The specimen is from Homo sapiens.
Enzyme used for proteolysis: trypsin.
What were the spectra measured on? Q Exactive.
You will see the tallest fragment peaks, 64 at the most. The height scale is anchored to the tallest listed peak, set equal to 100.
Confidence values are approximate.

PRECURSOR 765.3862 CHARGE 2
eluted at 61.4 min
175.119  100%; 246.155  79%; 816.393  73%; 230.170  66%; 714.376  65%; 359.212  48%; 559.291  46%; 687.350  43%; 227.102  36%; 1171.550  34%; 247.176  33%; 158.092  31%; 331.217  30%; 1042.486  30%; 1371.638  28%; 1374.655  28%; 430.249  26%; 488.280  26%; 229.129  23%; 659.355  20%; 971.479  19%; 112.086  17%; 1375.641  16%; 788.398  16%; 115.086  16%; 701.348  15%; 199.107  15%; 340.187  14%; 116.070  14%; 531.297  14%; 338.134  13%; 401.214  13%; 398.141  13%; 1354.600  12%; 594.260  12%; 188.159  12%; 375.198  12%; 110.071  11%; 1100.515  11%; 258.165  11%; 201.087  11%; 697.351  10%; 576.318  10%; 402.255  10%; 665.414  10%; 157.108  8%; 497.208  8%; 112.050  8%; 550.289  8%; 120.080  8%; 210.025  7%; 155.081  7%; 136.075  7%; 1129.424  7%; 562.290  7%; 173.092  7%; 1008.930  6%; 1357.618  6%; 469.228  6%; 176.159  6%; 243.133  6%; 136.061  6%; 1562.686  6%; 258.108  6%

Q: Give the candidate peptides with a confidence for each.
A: (tmt)-EAEQEPELEAR, almost certain

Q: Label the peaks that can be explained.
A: 175.119 (y1+) | 246.155 (y2+) | 375.198 (y3+) | 488.280 (y4+) | 714.376 (y6+) | 971.479 (y8+) | 1100.515 (y9+) | 1171.550 (y10+) | 359.212 (b1+) | 430.249 (b2+) | 559.291 (b3+) | 687.350 (b4+) | 816.393 (b5+) | 1042.486 (b7+) | 157.108 (y1-H2O+) | 158.092 (y1-NH3+) | 229.129 (y2-NH3+) | 697.351 (y6-NH3+) | 331.217 (a1+) | 402.255 (a2+) | 531.297 (a3+) | 659.355 (a4+) | 788.398 (a5+) | 173.092 (internal-AE-CO) | 199.107 (internal-EP-CO) | 201.087 (internal-AE) | 227.102 (internal-EP) | 243.133 (internal-EL) | 258.108 (internal-EQ) | 340.187 (internal-PEL) | 469.228 (internal-EPEL) | 112.086 (immonium R-NH3) | 230.170 (cleaved tag)

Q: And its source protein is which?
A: Intraflagellar transport protein 140 homolog (IFT140, Q96RY7), residues 838 to 848.

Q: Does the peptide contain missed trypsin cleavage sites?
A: No.

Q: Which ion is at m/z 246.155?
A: m/z: 246.155 | Ion: y2+ | Description: the last 2 residues (AR), charge 1+